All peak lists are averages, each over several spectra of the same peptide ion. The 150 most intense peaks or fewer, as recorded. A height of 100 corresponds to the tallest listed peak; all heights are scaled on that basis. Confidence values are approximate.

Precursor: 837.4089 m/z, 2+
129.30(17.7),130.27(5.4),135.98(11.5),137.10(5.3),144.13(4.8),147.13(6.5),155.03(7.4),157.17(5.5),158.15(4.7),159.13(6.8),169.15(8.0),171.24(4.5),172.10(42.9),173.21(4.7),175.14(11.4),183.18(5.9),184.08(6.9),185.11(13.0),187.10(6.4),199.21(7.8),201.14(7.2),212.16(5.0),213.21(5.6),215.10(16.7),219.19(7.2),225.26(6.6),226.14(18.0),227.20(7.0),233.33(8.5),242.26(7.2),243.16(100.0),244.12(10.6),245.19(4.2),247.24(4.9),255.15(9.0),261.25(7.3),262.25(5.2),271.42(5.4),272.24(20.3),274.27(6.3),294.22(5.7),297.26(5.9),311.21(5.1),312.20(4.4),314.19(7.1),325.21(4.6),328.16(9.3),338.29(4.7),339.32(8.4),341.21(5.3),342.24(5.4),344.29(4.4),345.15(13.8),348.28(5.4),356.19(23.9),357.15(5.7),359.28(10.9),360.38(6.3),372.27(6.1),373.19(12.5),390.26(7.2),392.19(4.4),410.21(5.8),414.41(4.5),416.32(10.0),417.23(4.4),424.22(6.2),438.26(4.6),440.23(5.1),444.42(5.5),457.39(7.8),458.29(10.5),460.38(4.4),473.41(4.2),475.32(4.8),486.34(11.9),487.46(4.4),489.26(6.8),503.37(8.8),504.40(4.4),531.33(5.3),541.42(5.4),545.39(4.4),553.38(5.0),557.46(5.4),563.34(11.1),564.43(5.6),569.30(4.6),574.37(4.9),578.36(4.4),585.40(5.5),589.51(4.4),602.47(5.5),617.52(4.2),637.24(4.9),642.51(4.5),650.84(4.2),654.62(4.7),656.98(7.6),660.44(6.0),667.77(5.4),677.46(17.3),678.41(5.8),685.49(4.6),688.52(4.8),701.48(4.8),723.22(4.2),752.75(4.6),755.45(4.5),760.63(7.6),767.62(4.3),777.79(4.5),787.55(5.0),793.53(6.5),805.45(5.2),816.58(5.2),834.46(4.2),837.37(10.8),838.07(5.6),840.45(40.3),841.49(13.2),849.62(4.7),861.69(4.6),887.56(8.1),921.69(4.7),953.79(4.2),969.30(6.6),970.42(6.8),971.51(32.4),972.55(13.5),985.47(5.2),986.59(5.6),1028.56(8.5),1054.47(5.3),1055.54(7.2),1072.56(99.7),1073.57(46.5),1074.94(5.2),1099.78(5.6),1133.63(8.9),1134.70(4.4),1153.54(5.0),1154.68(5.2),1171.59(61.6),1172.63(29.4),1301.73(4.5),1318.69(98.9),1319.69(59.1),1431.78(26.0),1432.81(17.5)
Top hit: NGAIFVTMYNFGSPR, probability 0.99
Calculated monoisotopic mass: 1672.8032 Da
Share of listed intensity explained: 59%
Order not shown by the fragments: N1-G2
Identified fragments: 144.13 a2 | 155.03 b2-NH3 | 157.17 y1-H2O | 172.10 b2 | 175.14 y1 | 215.10 a3 | 226.14 b3-NH3 | 243.16 b3 | 255.15 y2-NH3 | 272.24 y2 | 338.29 b4-H2O | 339.32 b4-NH3 | 341.21 y3-H2O | 342.24 y3-NH3 | 356.19 b4 | 357.15 b4 M+1 | 359.28 y3 | 416.32 y4 | 475.32 a5 | 486.34 b5-NH3 | 487.46 b5-NH3 M+1 | 503.37 b5 | 545.39 y5-H2O | 563.34 y5 | 574.37 a6 | 585.40 b6-NH3 | 602.47 b6 | 677.46 y6 | 678.41 y6 M+1 | 685.49 b7-H2O | 834.46 b8 | 840.45 y7 | 841.49 y7 M+1 | 971.51 y8 | 972.55 y8 M+1 | 1055.54 y9-NH3 | 1072.56 y9 | 1073.57 y9 M+1 | 1171.59 y10 | 1172.63 y10 M+1 | 1318.69 y11 | 1319.69 y11 M+1 | 1431.78 y12 | 1432.81 y12 M+1

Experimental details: Material from Zea mays was analysed. Fragmentation by HCD. Fragment m/z values are accurate only to about 0.5.